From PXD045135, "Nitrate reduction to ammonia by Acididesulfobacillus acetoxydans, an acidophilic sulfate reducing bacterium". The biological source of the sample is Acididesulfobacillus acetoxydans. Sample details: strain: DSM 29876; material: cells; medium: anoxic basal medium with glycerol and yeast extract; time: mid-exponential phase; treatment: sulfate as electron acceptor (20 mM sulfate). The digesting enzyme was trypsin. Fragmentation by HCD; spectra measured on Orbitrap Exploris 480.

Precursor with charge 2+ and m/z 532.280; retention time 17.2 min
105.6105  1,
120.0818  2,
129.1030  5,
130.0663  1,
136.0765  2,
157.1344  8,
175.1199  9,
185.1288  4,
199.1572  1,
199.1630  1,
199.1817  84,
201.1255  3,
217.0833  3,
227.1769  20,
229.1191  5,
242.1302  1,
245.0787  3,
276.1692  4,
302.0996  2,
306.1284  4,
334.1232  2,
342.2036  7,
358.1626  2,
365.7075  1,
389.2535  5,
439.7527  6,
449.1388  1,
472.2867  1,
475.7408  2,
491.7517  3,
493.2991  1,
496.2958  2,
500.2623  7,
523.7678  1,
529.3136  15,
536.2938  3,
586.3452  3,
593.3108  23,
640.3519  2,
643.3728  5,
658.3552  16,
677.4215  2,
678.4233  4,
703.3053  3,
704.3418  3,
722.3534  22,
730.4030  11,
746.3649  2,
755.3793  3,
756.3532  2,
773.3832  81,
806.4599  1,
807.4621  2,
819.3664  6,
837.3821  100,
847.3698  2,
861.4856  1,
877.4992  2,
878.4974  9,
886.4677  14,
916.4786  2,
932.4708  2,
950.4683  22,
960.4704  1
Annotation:
y1	175.12
a2	199.18
int(LD-CO)	201.13
int(DE-CO)	217.08
b2	227.18
int(LD)	229.12
int(DE)	245.08
y2	276.17
int(DEG)	302.10
b3	342.20
int(LDE)	358.16
y3	389.25
int(DEGM[Oxidation])	449.14
y8²⁺	475.74
prec-NH3²⁺	523.77
y5-CH4SO	529.31
y4	536.29
y5	593.31
y6-CH4SO	658.36
y6-H2O	704.34
y6	722.35
y7-CH4SO	773.38
y7-H2O	819.37
y7	837.38
y8-CH4SO	886.47
y8	950.47
Call: LLDEGM[Oxidation]LTR
How sure: 0.99
PTMs: oxidation on M6; Molecular formula: C44H78N12O16S; Calculated mass: 1062.5379 Da; Observed mass: 1062.545 Da; Order taken from the database: none